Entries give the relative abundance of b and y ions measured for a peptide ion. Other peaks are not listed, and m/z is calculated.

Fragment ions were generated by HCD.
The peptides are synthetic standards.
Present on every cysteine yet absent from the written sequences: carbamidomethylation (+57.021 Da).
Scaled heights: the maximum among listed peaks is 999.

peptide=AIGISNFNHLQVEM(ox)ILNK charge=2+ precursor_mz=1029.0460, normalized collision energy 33
147.113 [504](y1+) 185.128 [196](b2+) 242.150 [671](b3+) 261.156 [999](y2+)
374.240 [491](y3+) 954.479 [221](b9+) 1067.563 [266](b10+) 1195.622 [500](b11+)
1294.690 [257](b12+) 1423.733 [196](b13+) 1570.768 [215](b14+) 1683.852 [216](b15+)

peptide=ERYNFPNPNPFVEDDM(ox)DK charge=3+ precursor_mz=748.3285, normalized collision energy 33
147.113 [75](y1+) 262.140 [51](y2+) 286.151 [27](b2+) 355.666 [22](b5++)
404.193 [35](b6++) 409.175 [66](y3+) 461.214 [37](b7++) 509.741 [31](b8++)
524.202 [65](y4+) 556.234 [147](y9++) 563.257 [139](b4+) 566.762 [14](b9++)
639.229 [103](y5+) 661.782 [34](y11++) 710.326 [510](b5+) 768.272 [209](y6+)
867.340 [259](y7+) 921.421 [999](b7+) 1014.408 [155](y8+) 1018.474 [19](b8+)
1111.461 [610](y9+) 1132.517 [321](b9+) 1225.504 [40](y10+) 1322.557 [41](y11+)

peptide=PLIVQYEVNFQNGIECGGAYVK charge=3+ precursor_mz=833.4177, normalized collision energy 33
147.113 [816](y1+) 211.144 [999](b2+) 324.228 [510](b3+) 409.245 [310](y3+)
551.355 [315](b5+) 594.325 [896](y6+) 714.419 [475](b6+) 754.355 [452](y7+)
843.461 [757](b7+) 883.398 [300](y8+) 996.482 [786](y9+)

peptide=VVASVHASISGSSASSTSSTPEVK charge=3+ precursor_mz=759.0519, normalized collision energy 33
147.113 [469](y1+) 199.144 [589](b2+) 246.181 [558](y2+) 270.181 [77](b3+)
357.213 [226](b4+) 472.277 [999](y4+) 573.324 [130](y5+) 593.341 [139](b6+)
660.356 [337](y6+) 664.378 [143](b7+) 747.388 [570](y7+) 751.410 [124](b8+)
808.400 [88](b18++) 848.436 [539](y8+) 864.494 [171](b9+) 935.468 [500](y9+)
951.526 [123](b10+) 1008.547 [127](b11+) 1022.500 [820](y10+) 1093.537 [157](y11+)
1095.579 [185](b12+) 1180.569 [89](y12+) 1182.611 [120](b13+)

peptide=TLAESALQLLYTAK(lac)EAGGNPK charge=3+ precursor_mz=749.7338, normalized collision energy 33
147.113 [148](y1+) 215.139 [757](b2+) 244.166 [716](y2+) 286.176 [203](b3+)
358.208 [187](y3+) 415.219 [224](b4+) 415.230 [224](y4+) 436.727 [165](y8++)
472.246 [682](y9++) 472.251 [682](y5+) 502.251 [91](b5+) 522.770 [58](y10++)
543.289 [847](y6+) 573.288 [302](b6+) 604.301 [51](y11++) 672.331 [878](y7+)
686.372 [240](b7+) 814.430 [435](b8+) 872.447 [959](y8+) 927.515 [496](b9+)
943.484 [740](y9+) 945.496 [91](b18++) 1040.599 [150](b10+) 1044.532 [972](y10+)
1203.662 [51](b11+) 1207.595 [999](y11+) 1320.679 [260](y12+) 1433.763 [174](y13+)
1561.822 [43](y14+)

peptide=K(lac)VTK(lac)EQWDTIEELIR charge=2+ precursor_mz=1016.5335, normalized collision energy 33
175.119 [913](y1+) 288.203 [442](y2+) 300.192 [553](b2+) 401.239 [447](b3+)
401.287 [164](y3+) 530.330 [230](y4+) 659.372 [275](y5+) 772.456 [236](y6+)
873.504 [733](y7+) 988.531 [735](y8+) 1174.610 [876](y9+) 1302.669 [832](y10+)
1431.711 [999](y11+) 1631.828 [349](y12+) 1732.875 [472](y13+)

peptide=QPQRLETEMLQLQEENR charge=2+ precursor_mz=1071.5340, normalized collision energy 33
175.119 [407](y1+) 289.162 [560](y2+) 418.204 [306](y3+) 547.247 [845](y4+)
675.306 [999](y5+) 752.405 [198](b6+) 788.390 [887](y6+)

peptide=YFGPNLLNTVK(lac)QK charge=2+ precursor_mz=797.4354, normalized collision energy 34
147.113 [357](y1+) 275.171 [185](y2+) 311.139 [232](b2+) 368.160 [95](b3+)
475.287 [901](y3+) 574.356 [231](y4+) 613.859 [145](y10++) 675.404 [384](y5+)
789.446 [943](y6+) 902.531 [999](y7+) 1015.615 [300](y8+) 1129.658 [194](y9+)
1226.710 [191](y10+) 1283.732 [439](y11+)

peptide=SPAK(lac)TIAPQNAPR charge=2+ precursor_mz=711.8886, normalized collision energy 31
175.119 [258](y1+) 185.092 [373](b2+) 256.129 [262](b3+) 272.172 [268](y2+)
343.209 [36](y3+) 456.245 [257](b4+) 483.766 [78](b9++) 484.270 [160](y9++)
557.293 [95](b5+) 576.306 [22](b11++) 584.328 [99](y10++) 585.310 [60](y5+)
668.373 [50](y12++) 682.363 [860](y6+) 741.414 [69](b7+) 753.400 [697](y7+)
866.484 [400](y8+) 966.525 [13](b9+) 967.532 [999](y9+) 1167.648 [250](y10+)
1238.685 [275](y11+)